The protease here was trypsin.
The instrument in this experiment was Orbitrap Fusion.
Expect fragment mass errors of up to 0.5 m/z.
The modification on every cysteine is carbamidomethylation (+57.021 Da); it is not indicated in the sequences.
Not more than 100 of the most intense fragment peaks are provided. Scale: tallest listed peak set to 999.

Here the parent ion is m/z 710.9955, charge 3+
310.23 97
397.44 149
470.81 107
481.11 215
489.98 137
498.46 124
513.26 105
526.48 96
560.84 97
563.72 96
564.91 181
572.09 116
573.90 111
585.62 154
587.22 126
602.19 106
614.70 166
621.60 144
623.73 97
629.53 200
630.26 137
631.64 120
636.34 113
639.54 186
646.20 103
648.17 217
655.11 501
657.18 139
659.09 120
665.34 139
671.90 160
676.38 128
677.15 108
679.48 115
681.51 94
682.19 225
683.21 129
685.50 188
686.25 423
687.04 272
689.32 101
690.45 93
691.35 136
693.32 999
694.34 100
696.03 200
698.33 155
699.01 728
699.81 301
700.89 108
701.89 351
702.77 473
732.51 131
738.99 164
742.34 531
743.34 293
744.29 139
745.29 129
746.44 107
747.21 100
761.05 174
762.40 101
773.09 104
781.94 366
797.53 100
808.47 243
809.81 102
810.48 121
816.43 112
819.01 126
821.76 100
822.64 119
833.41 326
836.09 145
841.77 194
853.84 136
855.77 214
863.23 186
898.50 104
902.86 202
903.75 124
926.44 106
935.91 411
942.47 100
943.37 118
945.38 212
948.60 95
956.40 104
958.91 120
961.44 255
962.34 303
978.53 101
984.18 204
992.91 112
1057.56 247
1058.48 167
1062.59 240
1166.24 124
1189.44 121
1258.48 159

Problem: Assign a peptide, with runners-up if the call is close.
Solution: QAFDDAIAELDSLSEESYK (near certain, 99%)

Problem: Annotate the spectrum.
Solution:
310.23 → y2
648.17 → b6
655.11 → y5
686.25 → y12(2+) or b13-H2O(2+)
738.99 → b14(2+)
742.34 → y6
942.47 → y8
961.44 → b9
1057.56 → y9
1058.48 → y9 M+1
1189.44 → b11